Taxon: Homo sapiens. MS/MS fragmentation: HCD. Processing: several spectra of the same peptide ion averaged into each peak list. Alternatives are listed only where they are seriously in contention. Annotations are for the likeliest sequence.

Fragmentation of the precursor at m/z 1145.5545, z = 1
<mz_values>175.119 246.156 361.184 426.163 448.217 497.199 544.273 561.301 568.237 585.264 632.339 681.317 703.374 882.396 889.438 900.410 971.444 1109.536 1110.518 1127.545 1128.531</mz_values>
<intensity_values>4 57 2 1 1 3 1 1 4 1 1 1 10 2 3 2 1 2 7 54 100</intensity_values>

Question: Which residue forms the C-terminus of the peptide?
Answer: Arginine (R).

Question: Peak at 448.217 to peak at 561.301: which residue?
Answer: With a residue mass of 113.084, leucine or isoleucine (L/I) matches the gap of 113.084.

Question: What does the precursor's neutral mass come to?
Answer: (m/z − 1.00728) × 1 = 1144.547 Da.

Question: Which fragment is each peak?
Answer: 175.119 is y1, 246.156 is y2, 361.184 is y3, 448.217 is y4, 497.199 is b5-NH3, 544.273 is y5-NH3, 561.301 is y5, 568.237 is b6-NH3, 585.264 is b6, 632.339 is y6, 681.317 is b7-NH3, 703.374 is y7, 882.396 is b9-H2O, 889.438 is y9, 900.410 is b9, 971.444 is b10, 1127.545 is prec-H2O, 1128.531 is prec-NH3

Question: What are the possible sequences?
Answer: QQGEAALSDAR
Conf.: 99%

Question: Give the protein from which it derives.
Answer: Keratin, type II cuticular Hb3 (KRT83, P78385), residues 360 to 370 (not unique: other genes encoding it, 4).

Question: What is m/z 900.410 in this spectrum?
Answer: Ion: b9. m/z: 900.410. Corresponds to the first 9 residues (QQGEAALSD), charge 1+.

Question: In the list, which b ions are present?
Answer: b6, b9 and b10.

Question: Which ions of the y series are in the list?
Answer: y1, y2, y3, y4, y5, y6, y7 and y9.